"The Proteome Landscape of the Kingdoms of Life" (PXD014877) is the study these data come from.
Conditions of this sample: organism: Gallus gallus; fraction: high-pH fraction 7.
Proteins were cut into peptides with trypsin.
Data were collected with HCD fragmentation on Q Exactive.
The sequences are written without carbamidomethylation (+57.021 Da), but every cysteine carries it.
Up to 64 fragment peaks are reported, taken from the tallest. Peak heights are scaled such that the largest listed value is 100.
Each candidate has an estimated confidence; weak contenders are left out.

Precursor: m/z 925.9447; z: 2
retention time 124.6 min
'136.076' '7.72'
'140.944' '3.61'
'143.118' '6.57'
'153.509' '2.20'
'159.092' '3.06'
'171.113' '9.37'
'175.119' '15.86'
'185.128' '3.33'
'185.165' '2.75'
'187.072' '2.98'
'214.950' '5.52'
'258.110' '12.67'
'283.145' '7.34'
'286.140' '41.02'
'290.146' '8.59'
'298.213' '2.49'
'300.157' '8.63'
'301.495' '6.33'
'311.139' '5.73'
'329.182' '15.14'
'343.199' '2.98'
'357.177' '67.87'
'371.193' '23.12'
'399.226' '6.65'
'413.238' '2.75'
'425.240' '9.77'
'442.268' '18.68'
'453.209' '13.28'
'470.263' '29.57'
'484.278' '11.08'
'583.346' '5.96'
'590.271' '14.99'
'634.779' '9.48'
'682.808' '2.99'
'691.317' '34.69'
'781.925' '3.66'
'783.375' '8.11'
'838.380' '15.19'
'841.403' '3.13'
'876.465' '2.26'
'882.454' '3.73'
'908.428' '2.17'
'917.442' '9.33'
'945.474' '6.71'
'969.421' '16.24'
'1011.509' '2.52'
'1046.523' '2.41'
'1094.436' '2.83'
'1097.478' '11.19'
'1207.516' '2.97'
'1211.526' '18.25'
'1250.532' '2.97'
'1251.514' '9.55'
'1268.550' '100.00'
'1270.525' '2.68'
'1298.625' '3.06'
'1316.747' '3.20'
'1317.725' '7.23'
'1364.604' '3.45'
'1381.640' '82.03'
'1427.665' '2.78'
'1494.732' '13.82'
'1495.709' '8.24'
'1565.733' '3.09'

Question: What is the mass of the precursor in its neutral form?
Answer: The neutral mass is 1849.875 Da, from (m/z − 1.00728) × 2.

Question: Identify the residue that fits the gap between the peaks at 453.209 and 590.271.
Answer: Between the peaks lies a gap of 137.062, matching histidine (H), for which the residue mass is 137.059.

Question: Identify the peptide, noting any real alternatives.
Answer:
  VADAILGNQMFTHYDR - very high

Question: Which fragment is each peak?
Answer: Y immonium at 136.076, a2 at 143.118, b2 at 171.113, y1 at 175.119, int(AI) at 185.128, int(AD) at 187.072, int(ADA) at 258.110, b3 at 286.140, y2 at 290.146, int(AIL) at 298.213, int(DAI) at 300.157, a4 at 329.182, b4 at 357.177, int(ADAI) at 371.193, int(DAIL) at 413.238, a5 at 442.268, y3 at 453.209, b5 at 470.263, b6 at 583.346, y4 at 590.271, y10 2+ at 634.779, y11-NH3 2+ at 682.808, y5 at 691.317, y13 2+ at 783.375, y6 at 838.380, parent-NH3 2+ at 917.442, y7 at 969.421, y8 at 1097.478, y9 at 1211.526, y10-H2O at 1250.532, y10-NH3 at 1251.514, y10 at 1268.550, y11-NH3 at 1364.604, y11 at 1381.640, y12 at 1494.732, y13 at 1565.733

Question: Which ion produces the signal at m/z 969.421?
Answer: The identity of the m/z 969.421 peak is y7: the last 7 residues (MFTHYDR), charge 1+.

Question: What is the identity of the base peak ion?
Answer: m/z: 1268.550 | Ion: y10 | Description: the last 10 residues (GNQMFTHYDR), charge 1+